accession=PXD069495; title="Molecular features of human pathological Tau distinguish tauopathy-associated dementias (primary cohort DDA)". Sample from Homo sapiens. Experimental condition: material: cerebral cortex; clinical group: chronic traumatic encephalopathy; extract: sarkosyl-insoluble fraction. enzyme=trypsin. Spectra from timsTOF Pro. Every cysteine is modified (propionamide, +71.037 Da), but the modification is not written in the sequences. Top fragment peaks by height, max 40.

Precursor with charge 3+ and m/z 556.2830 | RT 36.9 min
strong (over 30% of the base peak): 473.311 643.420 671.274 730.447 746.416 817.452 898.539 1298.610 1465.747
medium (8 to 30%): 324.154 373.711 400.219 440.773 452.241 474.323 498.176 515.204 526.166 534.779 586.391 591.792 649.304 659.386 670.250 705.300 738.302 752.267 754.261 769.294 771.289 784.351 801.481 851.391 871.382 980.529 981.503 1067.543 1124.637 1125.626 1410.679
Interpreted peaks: 324.154 is internal PEP; 440.773 is y10-H2O++; 473.311 is y5; 526.166 is b5-NH3; 586.391 is y6; 643.420 is y7; 705.300 is b7-CH4SO; 730.447 is y8; 752.267 is b7-NH3; 769.294 is b7; 801.481 is y9; 898.539 is y10; 1124.637 is y12; 1465.747 is y15
Suggested sequence: SNM(+15.99)GHPEPASGLAALAK, very high
Monoisotopic mass: 1665.8145 Da | Mass error: +7.6 ppm | Explained intensity: 38% | Backbone bonds with an ion: 8 of 16 | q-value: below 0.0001 | Protein: Fatty acid synthase (FASN, P49327) | Position in protein: 327-343 | Taxon: Homo sapiens